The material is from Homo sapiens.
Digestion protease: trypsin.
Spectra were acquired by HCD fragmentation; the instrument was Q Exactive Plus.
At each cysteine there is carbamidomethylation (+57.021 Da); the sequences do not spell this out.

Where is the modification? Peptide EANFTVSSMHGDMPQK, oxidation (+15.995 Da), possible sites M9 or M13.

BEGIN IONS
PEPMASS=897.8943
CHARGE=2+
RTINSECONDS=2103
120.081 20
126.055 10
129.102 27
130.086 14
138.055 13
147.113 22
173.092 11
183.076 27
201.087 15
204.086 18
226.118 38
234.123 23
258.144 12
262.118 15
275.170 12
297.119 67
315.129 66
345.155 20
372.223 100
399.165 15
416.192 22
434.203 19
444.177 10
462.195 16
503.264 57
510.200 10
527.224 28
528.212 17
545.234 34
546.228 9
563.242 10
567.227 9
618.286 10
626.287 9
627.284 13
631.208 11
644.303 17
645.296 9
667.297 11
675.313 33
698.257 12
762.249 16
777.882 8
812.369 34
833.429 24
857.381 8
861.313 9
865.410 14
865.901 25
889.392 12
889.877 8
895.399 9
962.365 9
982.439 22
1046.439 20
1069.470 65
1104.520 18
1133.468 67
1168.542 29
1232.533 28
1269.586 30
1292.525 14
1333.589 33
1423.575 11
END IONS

Take y4 at 503.264, y6 at 675.313 and y7 at 812.369: this evidence fits M9 and not M13. The modification is placed on M9, which gives EANFTVSSM(ox)HGDMPQK.

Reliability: very strong
Annotated peaks: 372.223 y3, 1133.468 y10, 297.119 b3-18, 315.129 b3, 1069.470 y10-64, 503.264 y4, 226.118 internal PQ, 812.369 y7, 545.234 b5-18, 675.313 y6, 1333.589 y12, 1269.586 y12-64, 1168.542 y11-64, 1232.533 y11, 183.076 b2-18, 129.102 y1-18, 234.123 internal NF-28, 982.439 y9-64, 147.113 y1, 120.081 imm F, 1046.439 y9, 434.203 a4, 644.303 b6-18, 462.195 b4, 201.087 b2, 262.118 internal NF, 1292.525 b12, 130.086 y1-17, 275.170 y2, 258.144 y2-17, 667.297 y12^2, 173.092 a2, 563.242 b5, 618.286 y5